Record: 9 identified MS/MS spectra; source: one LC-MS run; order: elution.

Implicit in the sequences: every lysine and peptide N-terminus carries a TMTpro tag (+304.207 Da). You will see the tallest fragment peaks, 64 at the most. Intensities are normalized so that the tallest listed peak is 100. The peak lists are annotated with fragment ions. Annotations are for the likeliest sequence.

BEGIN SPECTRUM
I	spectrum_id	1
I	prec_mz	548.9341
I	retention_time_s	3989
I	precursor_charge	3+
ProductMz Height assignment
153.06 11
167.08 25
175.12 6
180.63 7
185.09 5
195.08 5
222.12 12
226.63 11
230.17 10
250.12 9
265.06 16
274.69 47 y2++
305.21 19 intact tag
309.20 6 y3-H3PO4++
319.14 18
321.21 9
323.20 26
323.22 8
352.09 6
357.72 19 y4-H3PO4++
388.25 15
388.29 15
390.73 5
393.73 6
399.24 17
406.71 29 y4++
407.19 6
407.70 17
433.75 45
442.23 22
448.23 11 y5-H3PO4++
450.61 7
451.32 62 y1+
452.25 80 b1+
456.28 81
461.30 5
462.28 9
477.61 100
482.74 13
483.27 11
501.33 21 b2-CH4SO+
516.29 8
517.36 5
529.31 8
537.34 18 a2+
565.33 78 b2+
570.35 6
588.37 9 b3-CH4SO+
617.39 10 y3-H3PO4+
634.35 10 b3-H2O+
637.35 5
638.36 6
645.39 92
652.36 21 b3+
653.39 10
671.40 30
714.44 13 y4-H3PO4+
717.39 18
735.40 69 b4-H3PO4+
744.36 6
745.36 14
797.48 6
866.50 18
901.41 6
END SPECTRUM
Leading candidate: M(+15.99)IST(+79.97)PS(+79.97)PK
Match confidence: almost certain
Modified residues: oxidation on M1, phosphorylation on T4 and phosphorylation on S6
Cleavages seen: 6 of 7
Precursor neutral mass: 1643.780 Da
Order taken from the database: P5-S6

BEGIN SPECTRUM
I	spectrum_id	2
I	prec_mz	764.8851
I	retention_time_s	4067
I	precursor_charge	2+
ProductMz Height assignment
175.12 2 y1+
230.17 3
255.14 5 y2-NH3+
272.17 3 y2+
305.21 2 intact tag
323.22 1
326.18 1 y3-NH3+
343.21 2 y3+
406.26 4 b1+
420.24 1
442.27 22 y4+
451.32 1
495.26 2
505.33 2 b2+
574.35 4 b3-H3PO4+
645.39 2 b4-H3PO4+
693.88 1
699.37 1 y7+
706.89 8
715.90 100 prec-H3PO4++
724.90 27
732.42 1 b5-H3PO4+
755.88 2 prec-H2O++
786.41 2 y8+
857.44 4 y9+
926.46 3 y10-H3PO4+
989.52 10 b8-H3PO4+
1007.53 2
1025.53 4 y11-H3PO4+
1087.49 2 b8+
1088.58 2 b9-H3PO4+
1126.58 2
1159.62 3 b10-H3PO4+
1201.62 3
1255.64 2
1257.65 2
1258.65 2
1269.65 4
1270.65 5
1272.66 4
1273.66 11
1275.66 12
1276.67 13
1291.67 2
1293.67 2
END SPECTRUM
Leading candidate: TVS(+79.97)ASAADVAPR
Match confidence: almost certain
Modified residues: phosphorylation on S3
Cleavages seen: 9 of 11
Precursor neutral mass: 1527.756 Da
Order taken from the database: A6-D8

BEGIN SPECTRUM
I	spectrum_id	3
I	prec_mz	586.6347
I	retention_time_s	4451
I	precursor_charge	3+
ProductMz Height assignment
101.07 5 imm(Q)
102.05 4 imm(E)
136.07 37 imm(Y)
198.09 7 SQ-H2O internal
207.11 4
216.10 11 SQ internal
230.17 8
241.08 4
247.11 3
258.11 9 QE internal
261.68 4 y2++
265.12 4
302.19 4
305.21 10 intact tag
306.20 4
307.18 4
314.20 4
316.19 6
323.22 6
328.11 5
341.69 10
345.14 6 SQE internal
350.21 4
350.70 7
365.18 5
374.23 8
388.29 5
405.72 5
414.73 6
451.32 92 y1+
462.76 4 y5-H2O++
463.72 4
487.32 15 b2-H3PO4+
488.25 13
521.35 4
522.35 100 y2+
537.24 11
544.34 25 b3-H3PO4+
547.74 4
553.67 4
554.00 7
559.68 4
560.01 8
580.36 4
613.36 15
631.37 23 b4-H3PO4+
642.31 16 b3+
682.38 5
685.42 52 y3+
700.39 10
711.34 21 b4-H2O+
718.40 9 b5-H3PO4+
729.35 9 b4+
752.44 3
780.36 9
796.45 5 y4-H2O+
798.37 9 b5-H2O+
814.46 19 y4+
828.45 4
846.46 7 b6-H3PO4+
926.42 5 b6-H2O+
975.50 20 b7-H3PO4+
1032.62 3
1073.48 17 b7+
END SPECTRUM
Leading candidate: S(+79.97)LGSSQEYAK
Match confidence: almost certain
Modified residues: phosphorylation on S1
Cleavages seen: 6 of 9
Precursor neutral mass: 1756.882 Da
Order taken from the database: S1-G3, S5-Q6

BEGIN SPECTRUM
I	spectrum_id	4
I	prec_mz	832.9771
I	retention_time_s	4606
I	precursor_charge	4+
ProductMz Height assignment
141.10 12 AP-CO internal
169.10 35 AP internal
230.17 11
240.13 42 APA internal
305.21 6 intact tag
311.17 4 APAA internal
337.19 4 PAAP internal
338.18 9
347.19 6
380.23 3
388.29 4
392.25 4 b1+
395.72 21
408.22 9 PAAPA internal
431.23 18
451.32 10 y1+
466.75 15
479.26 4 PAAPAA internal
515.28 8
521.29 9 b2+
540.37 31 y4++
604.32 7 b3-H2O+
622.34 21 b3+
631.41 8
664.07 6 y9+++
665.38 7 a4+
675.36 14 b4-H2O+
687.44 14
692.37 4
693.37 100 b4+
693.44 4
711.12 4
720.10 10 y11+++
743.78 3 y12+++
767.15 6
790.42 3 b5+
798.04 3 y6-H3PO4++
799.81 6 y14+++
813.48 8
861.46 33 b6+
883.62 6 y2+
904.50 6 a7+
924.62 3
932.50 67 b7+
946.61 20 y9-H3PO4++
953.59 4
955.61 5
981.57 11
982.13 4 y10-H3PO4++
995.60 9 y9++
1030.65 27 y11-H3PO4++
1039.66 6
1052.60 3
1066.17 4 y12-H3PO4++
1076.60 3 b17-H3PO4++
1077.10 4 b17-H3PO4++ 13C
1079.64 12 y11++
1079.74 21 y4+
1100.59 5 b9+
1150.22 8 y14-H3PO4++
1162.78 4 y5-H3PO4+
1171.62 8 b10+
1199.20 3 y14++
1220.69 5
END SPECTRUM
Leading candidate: SETAPAAPAAPAPAEKT(+79.97)PVKK
Match confidence: almost certain
Modified residues: phosphorylation on T17
Cleavages seen: 13 of 20
Precursor neutral mass: 3327.879 Da
Order taken from the database: P8-A9, P11-A12, P13-T17, P18-V19

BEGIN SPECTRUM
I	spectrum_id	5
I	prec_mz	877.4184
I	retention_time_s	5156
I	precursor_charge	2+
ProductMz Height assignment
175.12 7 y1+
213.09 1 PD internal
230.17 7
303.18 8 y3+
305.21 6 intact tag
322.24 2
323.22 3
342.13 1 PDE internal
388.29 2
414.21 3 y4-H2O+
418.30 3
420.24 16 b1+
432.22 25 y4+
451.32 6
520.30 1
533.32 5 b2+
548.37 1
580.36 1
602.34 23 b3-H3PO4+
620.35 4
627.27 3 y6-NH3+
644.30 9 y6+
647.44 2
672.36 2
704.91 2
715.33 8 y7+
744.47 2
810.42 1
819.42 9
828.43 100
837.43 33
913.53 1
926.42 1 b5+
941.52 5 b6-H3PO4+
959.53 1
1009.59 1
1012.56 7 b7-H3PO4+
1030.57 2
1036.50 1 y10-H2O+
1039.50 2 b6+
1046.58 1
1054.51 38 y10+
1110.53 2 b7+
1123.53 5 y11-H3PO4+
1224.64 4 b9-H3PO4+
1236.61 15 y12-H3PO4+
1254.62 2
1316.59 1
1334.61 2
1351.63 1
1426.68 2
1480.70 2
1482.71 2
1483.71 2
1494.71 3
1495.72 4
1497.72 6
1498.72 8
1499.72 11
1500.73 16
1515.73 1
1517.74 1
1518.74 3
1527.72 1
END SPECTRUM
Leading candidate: DLS(+79.97)PELAPDEGAR
Match confidence: almost certain
Modified residues: phosphorylation on S3
Cleavages seen: 9 of 12
Precursor neutral mass: 1752.822 Da
Order taken from the database: P4-E5, P8-D9, G11-A12

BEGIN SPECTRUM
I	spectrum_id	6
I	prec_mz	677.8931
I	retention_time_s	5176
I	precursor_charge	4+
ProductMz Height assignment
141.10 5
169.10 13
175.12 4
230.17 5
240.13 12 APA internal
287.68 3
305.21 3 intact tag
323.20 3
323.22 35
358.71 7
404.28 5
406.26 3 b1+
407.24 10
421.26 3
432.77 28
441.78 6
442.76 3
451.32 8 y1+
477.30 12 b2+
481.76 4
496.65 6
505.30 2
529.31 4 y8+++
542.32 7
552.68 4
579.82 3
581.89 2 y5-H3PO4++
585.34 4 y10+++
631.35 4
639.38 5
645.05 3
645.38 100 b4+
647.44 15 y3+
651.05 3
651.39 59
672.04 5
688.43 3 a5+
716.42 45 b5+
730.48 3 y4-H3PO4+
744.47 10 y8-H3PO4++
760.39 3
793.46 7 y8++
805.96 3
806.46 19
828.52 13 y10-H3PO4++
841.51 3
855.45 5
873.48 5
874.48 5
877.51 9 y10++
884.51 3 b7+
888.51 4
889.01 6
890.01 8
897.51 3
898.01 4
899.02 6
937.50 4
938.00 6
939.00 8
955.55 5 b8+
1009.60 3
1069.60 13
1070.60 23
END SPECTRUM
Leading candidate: TAPAAPAAPAPVEKT(+79.97)PVK
Match confidence: almost certain
Modified residues: phosphorylation on T15
Cleavages seen: 9 of 17
Precursor neutral mass: 2707.543 Da
Order taken from the database: P3-A4, P6-A7, P9-A10, P11-T15, P16-V17

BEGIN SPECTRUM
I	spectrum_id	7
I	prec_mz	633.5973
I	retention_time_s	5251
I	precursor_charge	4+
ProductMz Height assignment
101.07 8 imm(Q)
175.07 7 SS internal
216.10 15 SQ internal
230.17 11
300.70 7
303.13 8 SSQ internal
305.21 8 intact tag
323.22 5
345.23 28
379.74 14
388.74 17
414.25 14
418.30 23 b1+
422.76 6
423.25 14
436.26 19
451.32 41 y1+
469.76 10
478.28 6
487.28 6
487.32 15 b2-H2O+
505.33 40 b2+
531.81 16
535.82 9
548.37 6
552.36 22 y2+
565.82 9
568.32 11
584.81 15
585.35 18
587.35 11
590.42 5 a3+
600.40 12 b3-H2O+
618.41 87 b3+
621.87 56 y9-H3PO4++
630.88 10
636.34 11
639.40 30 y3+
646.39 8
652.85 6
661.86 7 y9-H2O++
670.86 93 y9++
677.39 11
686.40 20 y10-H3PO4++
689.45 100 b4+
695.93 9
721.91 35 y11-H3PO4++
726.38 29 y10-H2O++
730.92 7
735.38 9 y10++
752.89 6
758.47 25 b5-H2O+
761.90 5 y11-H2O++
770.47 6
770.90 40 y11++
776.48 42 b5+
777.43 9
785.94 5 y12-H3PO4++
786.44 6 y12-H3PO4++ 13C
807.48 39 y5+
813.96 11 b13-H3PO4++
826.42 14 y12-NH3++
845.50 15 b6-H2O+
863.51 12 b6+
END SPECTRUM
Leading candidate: ISLASSQAEPVRT(+79.97)PASTK
Match confidence: highly likely
Modified residues: phosphorylation on T13
Cleavages seen: 13 of 17
Precursor neutral mass: 2530.360 Da
Order taken from the database: P10-T13, P14-A15

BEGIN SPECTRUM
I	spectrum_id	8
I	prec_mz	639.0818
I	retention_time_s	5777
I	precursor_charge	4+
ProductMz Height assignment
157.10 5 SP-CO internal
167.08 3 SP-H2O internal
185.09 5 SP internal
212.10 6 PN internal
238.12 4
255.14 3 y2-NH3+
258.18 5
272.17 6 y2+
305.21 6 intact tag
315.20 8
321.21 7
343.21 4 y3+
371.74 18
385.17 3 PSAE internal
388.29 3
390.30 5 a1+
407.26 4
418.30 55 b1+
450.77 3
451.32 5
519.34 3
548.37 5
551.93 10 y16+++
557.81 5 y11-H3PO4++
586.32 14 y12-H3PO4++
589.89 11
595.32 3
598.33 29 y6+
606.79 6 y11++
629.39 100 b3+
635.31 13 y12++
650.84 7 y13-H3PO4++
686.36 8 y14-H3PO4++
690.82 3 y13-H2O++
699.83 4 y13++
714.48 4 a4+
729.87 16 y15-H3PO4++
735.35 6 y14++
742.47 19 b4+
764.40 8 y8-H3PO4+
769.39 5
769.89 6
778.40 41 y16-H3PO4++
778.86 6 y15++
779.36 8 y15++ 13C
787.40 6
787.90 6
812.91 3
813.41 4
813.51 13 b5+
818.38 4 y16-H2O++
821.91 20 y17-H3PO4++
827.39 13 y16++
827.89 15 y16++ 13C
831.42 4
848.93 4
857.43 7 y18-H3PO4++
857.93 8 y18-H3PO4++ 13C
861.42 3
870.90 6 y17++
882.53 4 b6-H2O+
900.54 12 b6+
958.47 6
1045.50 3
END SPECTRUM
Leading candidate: LPNLASPSAEGPPRPS(+79.97)PGTAPR
Match confidence: highly likely
Modified residues: phosphorylation on S16
Cleavages seen: 13 of 21
Precursor neutral mass: 2552.298 Da
Order taken from the database: P2-N3, P12-S16, P17-T19, P21-R22

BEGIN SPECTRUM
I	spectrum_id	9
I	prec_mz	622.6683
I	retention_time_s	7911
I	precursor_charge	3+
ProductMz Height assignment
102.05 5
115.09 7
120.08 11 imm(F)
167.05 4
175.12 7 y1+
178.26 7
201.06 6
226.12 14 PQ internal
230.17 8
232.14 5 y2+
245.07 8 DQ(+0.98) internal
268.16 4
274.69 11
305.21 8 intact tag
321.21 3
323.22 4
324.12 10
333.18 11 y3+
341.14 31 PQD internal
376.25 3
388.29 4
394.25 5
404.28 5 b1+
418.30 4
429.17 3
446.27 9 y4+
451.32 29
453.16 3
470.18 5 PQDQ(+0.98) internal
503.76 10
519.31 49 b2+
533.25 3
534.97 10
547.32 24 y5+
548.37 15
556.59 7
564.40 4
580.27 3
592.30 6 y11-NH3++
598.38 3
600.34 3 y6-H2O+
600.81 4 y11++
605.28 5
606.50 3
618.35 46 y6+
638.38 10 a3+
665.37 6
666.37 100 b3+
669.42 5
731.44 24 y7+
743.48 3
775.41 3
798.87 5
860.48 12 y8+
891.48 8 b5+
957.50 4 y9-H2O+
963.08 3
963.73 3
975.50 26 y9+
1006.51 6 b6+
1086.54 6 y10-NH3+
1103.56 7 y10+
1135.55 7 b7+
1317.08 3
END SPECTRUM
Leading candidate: VDFPQDQ(+0.98)LATLTGR
Match confidence: almost certain
Modified residues: deamidation on Q7
Cleavages seen: 13 of 13
Precursor neutral mass: 1864.983 Da
Order taken from the database: none

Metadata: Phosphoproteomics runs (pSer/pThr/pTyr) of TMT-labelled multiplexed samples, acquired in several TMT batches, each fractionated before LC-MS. Protein cleavage by trypsin. Acquired with HCD fragmentation.